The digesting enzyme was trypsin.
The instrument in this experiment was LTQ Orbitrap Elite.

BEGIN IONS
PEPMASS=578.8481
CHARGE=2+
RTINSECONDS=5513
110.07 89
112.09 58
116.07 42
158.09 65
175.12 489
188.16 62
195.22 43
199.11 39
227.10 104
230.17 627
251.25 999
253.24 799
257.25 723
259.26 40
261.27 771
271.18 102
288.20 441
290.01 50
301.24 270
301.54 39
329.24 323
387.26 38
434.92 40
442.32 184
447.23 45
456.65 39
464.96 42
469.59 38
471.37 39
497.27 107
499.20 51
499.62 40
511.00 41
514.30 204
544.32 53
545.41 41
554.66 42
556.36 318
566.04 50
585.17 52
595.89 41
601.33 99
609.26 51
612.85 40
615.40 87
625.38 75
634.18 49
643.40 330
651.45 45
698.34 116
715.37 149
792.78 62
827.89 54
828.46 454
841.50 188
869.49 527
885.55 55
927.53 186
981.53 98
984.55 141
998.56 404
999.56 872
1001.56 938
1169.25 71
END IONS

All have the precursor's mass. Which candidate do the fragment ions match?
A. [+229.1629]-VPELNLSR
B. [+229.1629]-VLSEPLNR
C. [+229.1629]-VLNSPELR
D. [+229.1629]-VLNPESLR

C
Compare the matched b and y ions: 3 for A, 5 for B, 11 for C and 9 for D.

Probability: 99%
Peak assignments: y1 (175.12) | y2 (288.20) | y4 (514.30) | y5 (601.33) | y6 (715.37) | y7 (828.46) | b1 (329.24) | b2 (442.32) | b3 (556.36) | b4 (643.40) | b6 (869.49) | y1-NH3 (158.09) | y2-NH3 (271.18) | y4-NH3 (497.27) | y6-NH3 (698.34) | b4-H2O (625.38) | a1 (301.24) | a4 (615.40) | a6 (841.50) | immonium R-NH3 (112.09) | whole tag (230.17)